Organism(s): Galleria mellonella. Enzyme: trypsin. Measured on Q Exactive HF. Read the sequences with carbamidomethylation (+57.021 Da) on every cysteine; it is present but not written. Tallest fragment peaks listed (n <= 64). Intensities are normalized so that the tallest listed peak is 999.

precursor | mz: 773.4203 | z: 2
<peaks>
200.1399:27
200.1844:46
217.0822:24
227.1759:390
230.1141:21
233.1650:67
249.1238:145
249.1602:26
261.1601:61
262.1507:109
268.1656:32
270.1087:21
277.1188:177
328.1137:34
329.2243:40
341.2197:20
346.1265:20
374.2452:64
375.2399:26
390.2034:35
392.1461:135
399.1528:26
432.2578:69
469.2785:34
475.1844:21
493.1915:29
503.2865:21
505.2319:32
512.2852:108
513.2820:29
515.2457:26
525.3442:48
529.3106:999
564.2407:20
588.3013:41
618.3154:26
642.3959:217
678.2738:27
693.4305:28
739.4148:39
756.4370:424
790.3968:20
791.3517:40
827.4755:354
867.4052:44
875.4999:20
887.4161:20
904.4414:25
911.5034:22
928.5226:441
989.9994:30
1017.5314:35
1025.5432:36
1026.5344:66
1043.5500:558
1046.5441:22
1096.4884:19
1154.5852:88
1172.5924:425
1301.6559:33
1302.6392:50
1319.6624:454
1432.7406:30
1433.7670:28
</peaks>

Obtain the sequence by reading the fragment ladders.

A precursor at m/z 773.4203 with charge 2+ means a neutral mass of 1544.826 Da.

y fragments, read from the C-terminus, starting with one water and one proton (19.018):
y2 262.1507: +243.1329 = a gap that may be D + K, or R + S (this step gives no order)
y3 375.2399: +113.0892 = L/I
y4 432.2578: +57.0179 = G
y5 529.3106: +97.0528 = P
y6 642.3959: +113.0853 = L/I
y7 756.4370: +114.0411 = N
y8 827.4755: +71.0385 = A
y9 928.5226: +101.0471 = T
y10 1043.5500: +115.0274 = D
y11 1172.5924: +129.0424 = E
y12 1319.6624: +147.0700 = F
y13 1432.7406: +113.0782 = L/I
From the last y ion up to MH+: 113.09 = L/I

Here is the b series, read from the N-terminus and starting from a proton (1.007):
b2 227.1759: +226.1686 = a mass that would fit L/I + L/I
b3 374.2452: +147.0693 = F
b4 503.2865: +129.0413 = E
b5 618.3154: +115.0289 = D
b7 790.3968: +172.0814 = a gap that may be A + T (this step gives no order)
b8 904.4414: +114.0446 = N
b9 1017.5314: +113.0900 = L/I

Sequence with mass gaps: LLFEDTANLPGL{243.1329}. Read L as L or I.

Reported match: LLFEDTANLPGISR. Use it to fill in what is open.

The gap of 243.1329 is SR, calculated 243.133.
Total: 1544.820 Da calculated, 1544.826 Da from the precursor.

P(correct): 0.99
Labelled peaks: 262.15 = y2, 375.24 = y3, 432.26 = y4, 529.31 = y5, 642.40 = y6, 756.44 = y7, 827.48 = y8, 928.52 = y9, 1043.55 = y10, 1172.59 = y11, 1319.66 = y12, 1432.74 = y13, 227.18 = b2, 374.25 = b3, 503.29 = b4, 618.32 = b5, 790.40 = b7, 904.44 = b8, 1017.53 = b9, 512.29 = y5-NH3, 739.41 = y7-NH3, 911.50 = y9-NH3, 1025.54 = y10-H2O, 1301.66 = y12-H2O, 1302.64 = y12-NH3, 887.42 = b8-NH3, 1154.59 = b11-NH3, 217.08 = internal DT, 233.17 = internal LF-CO, 249.12 = internal FE-CO, 261.16 = internal LF, 268.17 = internal LPG, 277.12 = internal FE, 328.11 = internal EDT-H2O, 346.13 = internal EDT, 390.20 = internal LFE, 392.15 = internal FED, 493.19 = internal FEDT, 505.23 = internal LFED